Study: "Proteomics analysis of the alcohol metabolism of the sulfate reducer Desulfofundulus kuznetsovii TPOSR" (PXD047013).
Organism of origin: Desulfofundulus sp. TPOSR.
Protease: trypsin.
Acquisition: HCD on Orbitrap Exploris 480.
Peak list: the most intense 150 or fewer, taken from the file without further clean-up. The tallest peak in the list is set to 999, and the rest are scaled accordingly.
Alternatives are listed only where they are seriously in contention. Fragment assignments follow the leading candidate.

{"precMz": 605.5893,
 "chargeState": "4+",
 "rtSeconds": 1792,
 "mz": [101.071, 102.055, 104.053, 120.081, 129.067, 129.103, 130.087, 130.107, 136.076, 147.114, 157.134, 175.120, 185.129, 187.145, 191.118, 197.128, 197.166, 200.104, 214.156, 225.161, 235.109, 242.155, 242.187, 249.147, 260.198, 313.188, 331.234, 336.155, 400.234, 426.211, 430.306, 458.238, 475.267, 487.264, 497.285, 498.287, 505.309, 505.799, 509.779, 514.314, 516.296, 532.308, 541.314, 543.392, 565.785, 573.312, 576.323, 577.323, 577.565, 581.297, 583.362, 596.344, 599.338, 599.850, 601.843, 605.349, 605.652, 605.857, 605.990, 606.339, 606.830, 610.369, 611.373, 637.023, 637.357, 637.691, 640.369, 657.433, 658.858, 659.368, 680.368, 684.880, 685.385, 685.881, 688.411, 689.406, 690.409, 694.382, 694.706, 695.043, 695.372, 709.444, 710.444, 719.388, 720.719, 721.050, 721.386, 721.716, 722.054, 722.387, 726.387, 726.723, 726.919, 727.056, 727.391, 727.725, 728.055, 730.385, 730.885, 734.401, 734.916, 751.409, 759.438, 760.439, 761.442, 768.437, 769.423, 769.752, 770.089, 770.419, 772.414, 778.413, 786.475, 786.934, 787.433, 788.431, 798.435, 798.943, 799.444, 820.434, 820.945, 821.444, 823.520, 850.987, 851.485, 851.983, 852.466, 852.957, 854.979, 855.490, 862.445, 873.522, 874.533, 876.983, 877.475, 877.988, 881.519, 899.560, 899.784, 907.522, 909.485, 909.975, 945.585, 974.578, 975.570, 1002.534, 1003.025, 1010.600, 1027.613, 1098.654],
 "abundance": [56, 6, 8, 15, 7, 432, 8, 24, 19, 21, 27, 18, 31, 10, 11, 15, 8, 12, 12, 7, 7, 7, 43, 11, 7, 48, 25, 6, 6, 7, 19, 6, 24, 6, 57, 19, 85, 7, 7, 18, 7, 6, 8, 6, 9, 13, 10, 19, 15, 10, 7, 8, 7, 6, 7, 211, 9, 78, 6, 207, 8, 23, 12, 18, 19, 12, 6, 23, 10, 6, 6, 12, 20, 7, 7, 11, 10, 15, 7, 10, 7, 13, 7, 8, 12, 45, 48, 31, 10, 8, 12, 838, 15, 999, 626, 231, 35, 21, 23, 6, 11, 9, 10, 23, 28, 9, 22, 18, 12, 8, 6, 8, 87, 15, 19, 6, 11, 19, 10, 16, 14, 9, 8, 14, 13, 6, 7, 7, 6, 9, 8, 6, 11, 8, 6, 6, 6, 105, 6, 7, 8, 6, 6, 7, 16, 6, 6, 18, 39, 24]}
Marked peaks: 101.071 imm(Q) | 102.055 imm(E) | 104.053 imm(M) | 175.120 y(1)+ | 225.161 b(2)-NH3+ | 242.187 b(2)+ | 313.188 internal-LAQ | 426.211 internal-PGDR | 458.238 y(4)-NH3+ | 475.267 y(4)+ | 516.296 y(9)++ | 577.323 y(20)++++ | 637.023 y(16)+++ | 637.357 y(16)+++ 13C | 637.691 y(16)+++ 13C2 | 658.858 y(11)++ | 694.382 y(18)+++ | 719.388 y(6)+ | 722.387 internal-PPEREL | 726.723 y(19)+++ | 727.056 y(19)+++ 13C | 727.391 y(19)+++ 13C2 | 727.725 y(19)+++ 13C3 | 769.423 y(20)+++ | 769.752 y(20)+++ 13C | 770.089 y(20)+++ 13C2 | 770.419 y(20)+++ 13C3 | 820.434 y(14)++ | 850.987 b(15)++ | 851.485 b(15)++ 13C | 851.983 b(15)++ 13C2 | 876.983 y(15)++ | 907.522 b(16)++ | 974.578 b(9)+
Potential peptides:
1) LKPGDRLPPERELAQLMNVSR 0.99
Mods: none; Formula: C104H179N33O31S; Precursor error: +4.8 ppm; Intensity explained: 55%; Cleavages seen: 13 of 20